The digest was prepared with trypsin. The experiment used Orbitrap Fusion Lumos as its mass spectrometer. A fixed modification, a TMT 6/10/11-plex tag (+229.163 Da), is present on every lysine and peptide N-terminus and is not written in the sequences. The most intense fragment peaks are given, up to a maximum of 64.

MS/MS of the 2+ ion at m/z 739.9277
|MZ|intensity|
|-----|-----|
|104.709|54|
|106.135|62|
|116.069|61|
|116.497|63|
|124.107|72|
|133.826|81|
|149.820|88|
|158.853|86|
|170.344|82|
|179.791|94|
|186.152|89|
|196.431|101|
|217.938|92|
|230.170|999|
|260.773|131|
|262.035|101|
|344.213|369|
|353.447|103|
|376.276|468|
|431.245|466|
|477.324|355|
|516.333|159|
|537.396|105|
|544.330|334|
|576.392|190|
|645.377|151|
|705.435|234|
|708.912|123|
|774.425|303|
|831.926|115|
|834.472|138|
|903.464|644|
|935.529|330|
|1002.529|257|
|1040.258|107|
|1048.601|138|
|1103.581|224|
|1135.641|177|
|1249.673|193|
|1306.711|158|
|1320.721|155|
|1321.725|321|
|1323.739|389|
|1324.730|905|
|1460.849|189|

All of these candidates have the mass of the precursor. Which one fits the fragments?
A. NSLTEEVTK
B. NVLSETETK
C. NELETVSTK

Candidate A, NSLTEEVTK. How many b and y ions match? 16 for A, 6 for B and 6 for C.

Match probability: 99%
Peak identities:
ion	m/z
tag ion	230.170
b1	344.213
y1	376.276
b2	431.245
y2	477.324
a3	516.333
b3	544.330
y3	576.392
b4	645.377
y4	705.435
b5	774.425
y5	834.472
b6	903.464
y6	935.529
b7	1002.529
y7	1048.601
b8	1103.581
y8	1135.641